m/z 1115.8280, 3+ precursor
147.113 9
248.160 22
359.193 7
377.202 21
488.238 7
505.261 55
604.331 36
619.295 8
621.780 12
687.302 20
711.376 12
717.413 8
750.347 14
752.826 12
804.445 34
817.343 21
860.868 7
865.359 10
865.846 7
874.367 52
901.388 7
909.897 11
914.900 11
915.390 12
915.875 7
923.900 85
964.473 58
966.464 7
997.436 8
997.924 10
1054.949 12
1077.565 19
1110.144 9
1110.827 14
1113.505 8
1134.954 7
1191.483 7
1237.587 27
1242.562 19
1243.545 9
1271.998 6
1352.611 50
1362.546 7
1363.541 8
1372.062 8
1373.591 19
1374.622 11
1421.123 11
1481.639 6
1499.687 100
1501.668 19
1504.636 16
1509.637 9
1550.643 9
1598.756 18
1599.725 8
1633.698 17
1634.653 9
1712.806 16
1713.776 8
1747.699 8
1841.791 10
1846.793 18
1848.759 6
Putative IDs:
  LRDPTQGSEEEMMENVFDC[Carbamidomethyl]LC[Carbamidomethyl]SLVQETK | 99%
Mods: carbamidomethylation on C19 and carbamidomethylation on C21 | Elemental formula: C137H221N37O52S4 | Error: -1.4 ppm | Explained intensity: 82% | Bonds covered: 19 of 27 | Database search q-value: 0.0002 | Protein match: Beta-catenin-like protein 1 homolog (ctnnbl1, Q9UUK1) | Position in protein: 301-328 | Residues the ladder does not order: L1-Q6, G7-E10
Ion assignments:
y12	1499.687
b16^2+	923.900
y8	964.473
y4	505.261
b15^2+	874.367
y11	1352.611
y5	604.331
y7	804.445
y10	1237.587
y2	248.160
b14^2+	817.343
y3	377.202
b12^2+	687.302
b12	1373.591
y9	1077.565
b11	1242.562
b16	1846.793
y13	1598.756
b14	1633.698
b13	1504.636
y14	1712.806
y12^2+	750.347
b6	711.376
b11^2+	621.780
b16-17^2+	915.390
b18^2+	1054.949
b13^2+	752.826
b16-18^2+	914.900
b24^2+	1421.123
b15-18^2+	865.359
p-17^3+	1110.144
y1	147.113
y6	717.413
b17^2+	997.436
b10	1113.505
y10^2+	619.295
b9-18	966.464
y3-18	359.193
b19^2+	1134.954
y4-17	488.238
b15-17^2+	865.846

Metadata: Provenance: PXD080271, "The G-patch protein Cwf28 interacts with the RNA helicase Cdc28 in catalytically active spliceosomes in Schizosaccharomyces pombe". Taxon: Schizosaccharomyces pombe. Recorded for this sample: strain: h- cwf28-TAP::KanMX4; genotype: Cwf28 C-terminally TAP-tagged; material: tandem affinity purification eluate from cells; treatment: bait: Cwf28-TAP; medium: YE + 5S, 32 °C; extract: tandem affinity purification, tryptic digest. Proteolysis: trypsin. MS/MS on LTQ Orbitrap Elite, fragmentation by HCD.